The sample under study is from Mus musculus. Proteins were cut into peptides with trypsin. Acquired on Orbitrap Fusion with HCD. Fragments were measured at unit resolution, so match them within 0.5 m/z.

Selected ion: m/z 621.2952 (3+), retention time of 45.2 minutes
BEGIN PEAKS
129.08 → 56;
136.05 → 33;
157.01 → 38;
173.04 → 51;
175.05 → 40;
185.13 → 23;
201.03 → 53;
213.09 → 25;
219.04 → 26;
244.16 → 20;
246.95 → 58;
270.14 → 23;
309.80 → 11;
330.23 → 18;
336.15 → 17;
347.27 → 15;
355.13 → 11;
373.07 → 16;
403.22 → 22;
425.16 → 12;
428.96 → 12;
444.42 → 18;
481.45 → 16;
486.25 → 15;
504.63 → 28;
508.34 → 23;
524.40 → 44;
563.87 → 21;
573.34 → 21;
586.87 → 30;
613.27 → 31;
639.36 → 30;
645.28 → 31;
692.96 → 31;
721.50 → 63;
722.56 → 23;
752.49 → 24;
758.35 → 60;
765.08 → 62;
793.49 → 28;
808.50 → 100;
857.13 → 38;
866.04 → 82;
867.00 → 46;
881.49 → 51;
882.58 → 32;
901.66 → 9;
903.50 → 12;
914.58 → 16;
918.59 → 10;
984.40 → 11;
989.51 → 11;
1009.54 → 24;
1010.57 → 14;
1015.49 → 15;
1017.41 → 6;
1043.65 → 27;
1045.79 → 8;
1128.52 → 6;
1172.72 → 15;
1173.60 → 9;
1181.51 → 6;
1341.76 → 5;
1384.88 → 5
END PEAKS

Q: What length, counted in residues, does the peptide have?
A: Peptide length = 16 residues.

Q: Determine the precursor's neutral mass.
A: Mass (neutral) 1860.864 Da, computed as (m/z − 1.00728) × 3.

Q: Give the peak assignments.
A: 136.05 immonium Y | 157.01 y1-H2O | 175.05 y1 | 213.09 y3 2+ | 219.04 a2 | 246.95 b2 | 270.14 y2-H2O | 403.22 b4-H2O | 425.16 y3 | 481.45 y12 3+ | 524.40 y4 | 586.87 y9 2+ | 639.36 y5 | 692.96 y11 2+ | 721.50 y12 2+ | 752.49 y6 | 765.08 y13 2+ | 808.50 y14 2+ | 866.04 y15 2+ | 881.49 y7 | 882.58 y7 13C | 1009.54 y8 | 1010.57 y8 13C | 1172.72 y9 | 1173.60 y9 13C | 1384.88 y11

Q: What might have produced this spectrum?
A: MDSSGPDYKELDVHLR
Confidence: almost certain

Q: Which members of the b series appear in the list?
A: b2.